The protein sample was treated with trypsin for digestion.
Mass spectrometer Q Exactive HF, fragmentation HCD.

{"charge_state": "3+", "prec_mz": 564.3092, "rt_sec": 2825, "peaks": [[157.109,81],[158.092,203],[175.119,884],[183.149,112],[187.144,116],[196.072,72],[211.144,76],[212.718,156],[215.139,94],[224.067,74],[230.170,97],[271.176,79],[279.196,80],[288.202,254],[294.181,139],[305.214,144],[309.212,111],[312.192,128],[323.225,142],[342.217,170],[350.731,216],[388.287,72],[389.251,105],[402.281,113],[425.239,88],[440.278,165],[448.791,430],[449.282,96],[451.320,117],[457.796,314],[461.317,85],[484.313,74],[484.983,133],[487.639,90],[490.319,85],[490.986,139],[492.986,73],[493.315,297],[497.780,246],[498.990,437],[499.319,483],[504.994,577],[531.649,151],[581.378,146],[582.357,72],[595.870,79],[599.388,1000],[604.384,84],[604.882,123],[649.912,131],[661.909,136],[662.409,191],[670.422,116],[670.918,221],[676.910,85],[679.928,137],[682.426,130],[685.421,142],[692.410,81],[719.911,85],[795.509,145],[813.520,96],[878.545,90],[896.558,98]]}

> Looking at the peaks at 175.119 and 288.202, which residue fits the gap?
The peaks are 113.083 apart, matching leucine or isoleucine (L/I) with residue mass 113.084.

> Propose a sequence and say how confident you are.
[TMTpro]-RRT[Phospho]LT[Phospho]PLTLR
Est. probability: 0.99
Other candidates: none found

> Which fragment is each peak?
y1 = 175.119, y2 = 288.202, y3 = 389.251, y5 = 599.388, b1 = 461.317, b2(2+) = 309.212, y1-H2O = 157.109, y1-NH3 = 158.092, y2-NH3 = 271.176, y5-H2O = 581.378, y5-NH3 = 582.357, y6-H3PO4 = 682.426, y7-H3PO4 = 795.509, b3-H3PO4(2+) = 350.731, b5-H3PO4(2+) = 497.780, prec-H3PO4(3+) = 531.649, int PLT-H2O = 294.181, int PLT = 312.192, cleaved tag = 305.214

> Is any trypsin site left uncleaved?
Cleavage did not occur after R1 and R2; the total is 2.

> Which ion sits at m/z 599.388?
The ion y5 gives the peak at m/z 599.388; it corresponds to the last 5 residues (PLTLR), charge 1+.

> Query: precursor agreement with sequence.
Theoretical m/z = 564.3078, thus error = +2.4 ppm.

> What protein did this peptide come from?
Ankyrin-1 (Ank1, Q02357), residues 1372 to 1381.